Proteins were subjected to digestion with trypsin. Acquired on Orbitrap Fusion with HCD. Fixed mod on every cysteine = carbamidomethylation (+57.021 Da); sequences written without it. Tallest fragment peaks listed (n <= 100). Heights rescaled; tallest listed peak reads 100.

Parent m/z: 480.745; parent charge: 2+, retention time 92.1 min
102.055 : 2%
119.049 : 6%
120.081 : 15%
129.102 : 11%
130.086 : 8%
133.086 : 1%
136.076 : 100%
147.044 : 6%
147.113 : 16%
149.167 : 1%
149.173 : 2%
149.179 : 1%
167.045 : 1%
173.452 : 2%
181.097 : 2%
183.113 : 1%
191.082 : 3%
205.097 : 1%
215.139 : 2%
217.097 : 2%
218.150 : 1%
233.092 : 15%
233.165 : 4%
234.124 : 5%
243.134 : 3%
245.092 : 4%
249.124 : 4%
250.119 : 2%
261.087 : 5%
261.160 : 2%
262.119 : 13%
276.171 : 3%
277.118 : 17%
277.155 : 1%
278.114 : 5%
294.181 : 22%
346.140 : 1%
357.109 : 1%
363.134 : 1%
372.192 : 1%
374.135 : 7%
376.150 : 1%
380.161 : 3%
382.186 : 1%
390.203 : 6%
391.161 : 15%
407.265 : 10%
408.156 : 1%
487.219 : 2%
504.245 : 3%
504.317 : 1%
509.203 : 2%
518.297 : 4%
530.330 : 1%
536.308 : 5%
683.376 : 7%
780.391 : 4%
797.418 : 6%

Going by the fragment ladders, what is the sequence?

The precursor appears at m/z 480.745 with charge 2+; its neutral mass is 959.475 Da.

y series, C-terminal end first, starting from the mass of water plus a proton (19.018):
y1 147.113: +128.095 = K
y2 294.181: +147.068 = F
y3 407.265: +113.084 = L/I
y4 536.308: +129.043 = E
y5 683.376: +147.068 = F
y6 797.418: +114.042 = N
Difference between MH+ and the last y ion: 163.06 = Y

The matching sequence is YNFELFK, which has a calculated mass of 959.475 Da. Caveat: nothing in these steps tells L from I.

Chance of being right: 99%
Peak identities:
102.06  Imm-E
120.08  Imm-F
129.10  y1-H2O+
130.09  y1-NH3+
136.08  Imm-Y
147.11  y1+
215.14  internal EL-CO
233.17  internal LF-CO
234.12  internal NF-CO
243.13  internal EL
249.12  internal FE-CO
250.12  a2+
261.09  b2-NH3+
261.16  internal LF
262.12  internal NF
276.17  y2-H2O+
277.12  internal FE
277.16  y2-NH3+
278.11  b2+
294.18  y2+
372.19  internal FEL-H2O
390.20  internal FEL
391.16  internal NFE
407.27  y3+
408.16  b3-NH3+
504.25  internal NFEL
518.30  y4-H2O+
536.31  y4+
683.38  y5+
780.39  y6-NH3+
797.42  y6+